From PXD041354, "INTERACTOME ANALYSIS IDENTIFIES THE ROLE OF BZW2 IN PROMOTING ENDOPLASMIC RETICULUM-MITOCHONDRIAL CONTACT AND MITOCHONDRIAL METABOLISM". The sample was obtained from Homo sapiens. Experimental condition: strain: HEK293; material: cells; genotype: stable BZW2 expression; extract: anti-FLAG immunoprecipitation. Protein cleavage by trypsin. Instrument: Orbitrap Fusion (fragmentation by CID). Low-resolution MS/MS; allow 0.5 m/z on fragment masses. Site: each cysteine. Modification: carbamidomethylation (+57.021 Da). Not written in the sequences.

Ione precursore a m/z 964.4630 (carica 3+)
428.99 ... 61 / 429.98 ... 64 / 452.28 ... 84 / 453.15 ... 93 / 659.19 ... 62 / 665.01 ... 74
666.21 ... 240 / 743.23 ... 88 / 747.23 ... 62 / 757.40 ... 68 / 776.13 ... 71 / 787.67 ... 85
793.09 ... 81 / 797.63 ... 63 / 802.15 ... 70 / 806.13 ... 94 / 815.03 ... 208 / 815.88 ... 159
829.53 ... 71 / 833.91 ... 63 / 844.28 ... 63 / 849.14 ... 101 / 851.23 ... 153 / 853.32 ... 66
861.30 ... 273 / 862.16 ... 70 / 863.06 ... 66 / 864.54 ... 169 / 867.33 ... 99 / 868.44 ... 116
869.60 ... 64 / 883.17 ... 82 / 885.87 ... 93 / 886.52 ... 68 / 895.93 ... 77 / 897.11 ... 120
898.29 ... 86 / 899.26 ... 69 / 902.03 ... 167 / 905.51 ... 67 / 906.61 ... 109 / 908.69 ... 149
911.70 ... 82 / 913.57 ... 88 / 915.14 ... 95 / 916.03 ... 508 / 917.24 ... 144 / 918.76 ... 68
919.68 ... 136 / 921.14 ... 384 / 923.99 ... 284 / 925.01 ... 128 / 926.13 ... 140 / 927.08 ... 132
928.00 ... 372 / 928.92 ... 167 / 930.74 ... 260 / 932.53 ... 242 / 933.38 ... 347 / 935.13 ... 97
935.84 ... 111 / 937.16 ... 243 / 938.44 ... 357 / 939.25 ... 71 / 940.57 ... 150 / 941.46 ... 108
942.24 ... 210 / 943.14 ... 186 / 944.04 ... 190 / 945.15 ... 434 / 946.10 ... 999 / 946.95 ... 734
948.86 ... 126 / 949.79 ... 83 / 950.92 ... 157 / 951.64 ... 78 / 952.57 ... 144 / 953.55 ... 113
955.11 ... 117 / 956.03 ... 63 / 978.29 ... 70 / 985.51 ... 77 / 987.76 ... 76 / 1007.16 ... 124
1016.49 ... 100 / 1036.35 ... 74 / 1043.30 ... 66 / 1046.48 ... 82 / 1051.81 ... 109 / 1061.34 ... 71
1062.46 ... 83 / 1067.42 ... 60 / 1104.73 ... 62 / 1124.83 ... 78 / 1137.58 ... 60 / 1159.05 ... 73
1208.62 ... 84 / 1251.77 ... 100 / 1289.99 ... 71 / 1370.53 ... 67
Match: [Carbamyl]-SGKGDSTLQVSSGLNENLTVNGGGWNEK
Certainty: 35%
Assignments: 747.23: y7; 861.30: y8; 938.44: y18 2+; 921.14: y27 3+; 1016.49: b10; 916.03: b18 2+; 659.19: b7-NH3; 1007.16: b20-H2O 2+; 862.16: y8 13C